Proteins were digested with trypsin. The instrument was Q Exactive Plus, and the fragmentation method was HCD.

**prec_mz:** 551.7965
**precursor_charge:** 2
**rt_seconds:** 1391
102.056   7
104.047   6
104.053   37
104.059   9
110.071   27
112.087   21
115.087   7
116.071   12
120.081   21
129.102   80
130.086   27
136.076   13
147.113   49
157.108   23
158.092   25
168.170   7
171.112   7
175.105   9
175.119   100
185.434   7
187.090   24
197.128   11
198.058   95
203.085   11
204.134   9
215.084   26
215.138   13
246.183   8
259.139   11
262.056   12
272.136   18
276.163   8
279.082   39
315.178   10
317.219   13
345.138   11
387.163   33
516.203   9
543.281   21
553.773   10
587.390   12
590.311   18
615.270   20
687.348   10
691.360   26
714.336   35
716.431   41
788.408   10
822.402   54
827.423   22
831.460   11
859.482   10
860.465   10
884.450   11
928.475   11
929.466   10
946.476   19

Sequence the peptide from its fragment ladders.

For precursor m/z 551.7965 and charge 2+: neutral mass 1101.578 Da.

The y ladder begins at 19.018 (water plus a proton) and is read from the C-terminus:
y1 175.119: +156.101 = R
y2 276.163: +101.044 = T
y(n) 587.390: +311.227 = residues left unassigned
y(n) 716.431: +129.041 = E
y(n) 831.460: +115.029 = D
y(n) 946.476: +115.016 = D
End of the y ladder to MH+: 156.11 = R

b ladder as read from the N-terminus, with a proton (1.007) as the base:
b2 272.136: +271.129 = a gap consistent with D + R
b3 387.163: +115.027 = D
b4 516.203: +129.040 = E
b5 615.270: +99.067 = V
b6 714.336: +99.066 = V
b7 827.423: +113.087 = L/I
b8 928.475: +101.052 = T
Interval from the last b ion to the full peptide (MH+ less H2O): 156.10 = R

Peptide matched to the spectrum: RDDEVVITR, computed mass 1101.578 Da. Caveat: nothing in these steps tells L from I.

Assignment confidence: 99%
Labelled peaks: y1 +R at 175.119; y2 +T at 276.163; y5 +VVI at 587.390; y6 +E at 716.431; y7 +D at 831.460; y8 +D at 946.476; b2 +RD at 272.136; b3 +D at 387.163; b4 +E at 516.203; b5 +V at 615.270; b6 +V at 714.336; b7 +I at 827.423; b8 +T at 928.475; y1-H2O at 157.108; y1-NH3 at 158.092; y2-NH3 at 259.139; y8-NH3 at 929.466; precursor-NH3++ at 543.281; imm E at 102.056; imm R-NH3 at 112.087